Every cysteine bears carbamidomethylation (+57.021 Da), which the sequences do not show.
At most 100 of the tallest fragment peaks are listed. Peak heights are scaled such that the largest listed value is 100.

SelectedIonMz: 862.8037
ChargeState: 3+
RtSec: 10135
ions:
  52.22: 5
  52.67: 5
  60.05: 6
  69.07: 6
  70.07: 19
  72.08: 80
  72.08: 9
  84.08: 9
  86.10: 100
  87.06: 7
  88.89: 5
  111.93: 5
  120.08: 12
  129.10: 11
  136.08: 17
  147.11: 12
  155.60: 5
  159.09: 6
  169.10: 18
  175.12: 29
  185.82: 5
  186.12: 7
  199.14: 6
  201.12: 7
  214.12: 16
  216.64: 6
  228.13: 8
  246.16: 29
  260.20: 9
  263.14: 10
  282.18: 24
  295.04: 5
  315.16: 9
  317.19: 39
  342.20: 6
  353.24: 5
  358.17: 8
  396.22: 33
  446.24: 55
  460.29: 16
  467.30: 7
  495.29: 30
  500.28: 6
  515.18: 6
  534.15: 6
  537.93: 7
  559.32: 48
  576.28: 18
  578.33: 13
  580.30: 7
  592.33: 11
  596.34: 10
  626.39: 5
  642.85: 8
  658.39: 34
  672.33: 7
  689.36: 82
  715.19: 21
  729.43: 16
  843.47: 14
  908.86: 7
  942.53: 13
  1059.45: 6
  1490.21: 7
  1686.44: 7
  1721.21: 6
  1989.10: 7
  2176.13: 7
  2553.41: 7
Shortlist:
1. DNKFAIPAINVTSSSVVNAVLEAAR (confidence 99%)
Modifications: none
Elemental formula: C113H188N32O37
Intensity explained: 76%
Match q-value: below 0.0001
Taxon: Cryptococcus neoformans
Order not fixed by the main ion series: D1-K3, F4-A5, P7-V11, S13-V16
Peak assignments:
86.10,imm L/I
689.36,b6
72.08,imm V
446.24,y4
559.32,y5
317.19,y3
658.39,y6
396.22,int PAIN
495.29,int PAINV
175.12,y1
246.16,y2
282.18,int AIP
70.07,imm P
169.10,int PA
576.28,b5
729.43,y7
214.12,int NV
460.29,int KFAI
843.47,y8
942.53,y9
120.08,imm F
592.33,b11^2
596.34,int PAINVT
315.16,int NVT
84.08,imm K-NH3
642.85,b12^2
228.13,int IN
358.17,b3
672.33,b6-NH3
87.06,imm N
201.12,int VT
186.12,int NV-CO
342.20,int VLE
199.14,int VV
60.05,imm S

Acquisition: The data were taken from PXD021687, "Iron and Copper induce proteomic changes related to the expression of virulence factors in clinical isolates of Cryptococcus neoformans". Species: Cryptococcus neoformans VNI. Experimental condition: strain: clinical isolate 2807 (VNI); material: cytoplasmic protein extract of yeast cells; medium: minimal medium. Proteins were subjected to digestion with trypsin. Data were collected on Q Exactive HF.